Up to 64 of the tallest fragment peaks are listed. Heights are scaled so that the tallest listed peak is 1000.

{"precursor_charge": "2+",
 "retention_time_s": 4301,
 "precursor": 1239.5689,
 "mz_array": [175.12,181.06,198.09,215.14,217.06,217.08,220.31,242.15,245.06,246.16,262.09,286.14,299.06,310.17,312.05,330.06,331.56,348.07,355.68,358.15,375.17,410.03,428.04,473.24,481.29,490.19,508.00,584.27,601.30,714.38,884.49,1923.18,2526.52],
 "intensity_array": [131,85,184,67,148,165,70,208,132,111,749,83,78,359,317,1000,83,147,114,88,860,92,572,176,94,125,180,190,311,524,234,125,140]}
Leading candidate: M(+15.99)NIDTDTQWATWDGILQYYK [0.90]
Calculated monoisotopic mass: 2477.1209 Da; Precursor error: +0.9 ppm; Explained intensity: 55%; Bond coverage: 8 of 19; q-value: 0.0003; Measured neutral mass: 2477.123 Da
Annotation:
b2-CH4SO	198.09
int(DT)	217.08
int(LQ)	242.15
b2-NH3	245.06
b2	262.09
int(DGI)	286.14
y2	310.17
b3-NH3	358.15
b3	375.17
y3	473.24
b4	490.19
y4-NH3	584.27
y4	601.30
y5	714.38
y7	884.49

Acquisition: Proteolysis: trypsin.